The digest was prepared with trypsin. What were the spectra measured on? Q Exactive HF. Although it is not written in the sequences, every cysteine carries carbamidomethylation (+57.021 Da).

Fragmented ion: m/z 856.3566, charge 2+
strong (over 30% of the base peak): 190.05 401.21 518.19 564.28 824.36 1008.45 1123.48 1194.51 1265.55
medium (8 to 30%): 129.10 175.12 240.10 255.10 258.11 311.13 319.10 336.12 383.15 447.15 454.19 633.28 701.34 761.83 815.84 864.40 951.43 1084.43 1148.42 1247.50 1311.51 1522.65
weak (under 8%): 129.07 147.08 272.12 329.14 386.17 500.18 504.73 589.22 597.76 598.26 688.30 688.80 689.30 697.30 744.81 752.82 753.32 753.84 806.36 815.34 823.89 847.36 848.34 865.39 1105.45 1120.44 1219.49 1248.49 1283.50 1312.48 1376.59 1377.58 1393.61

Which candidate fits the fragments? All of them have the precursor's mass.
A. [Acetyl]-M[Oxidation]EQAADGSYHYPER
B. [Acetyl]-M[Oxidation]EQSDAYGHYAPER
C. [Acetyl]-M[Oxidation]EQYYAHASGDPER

Candidate A. For the b and y ions, the match counts are 23 for A, 12 for B and 12 for C.

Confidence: firm
Labelled peaks: 175.12 = y1, 401.21 = y3, 564.28 = y4, 701.34 = y5, 864.40 = y6, 951.43 = y7, 1008.45 = y8, 504.73 = y8^2, 1123.48 = y9, 1194.51 = y10, 597.76 = y10^2, 1265.55 = y11, 633.28 = y11^2, 1393.61 = y12, 697.30 = y12^2, 1522.65 = y13, 761.83 = y13^2, 190.05 = b1, 319.10 = b2, 447.15 = b3, 518.19 = b4, 589.22 = b5, 1148.42 = b10, 1376.59 = y12-17, 688.30 = y12-18^2, 688.80 = y12-17^2, 752.82 = y13-18^2, 753.32 = y13-17^2, 255.10 = b2-64, 383.15 = b3-64, 454.19 = b4-64, 500.18 = b4-18, 1084.43 = b10-64, 824.36 = precursor-64^2, 240.10 = internal EQ-18, 258.11 = internal EQ, 311.13 = internal EQA-18, 329.14 = internal EQA, 386.17 = internal QAAD, 598.26 = y10^2 M+1, 689.30 = y12-17^2 M+1, 1377.58 = y12-17 M+1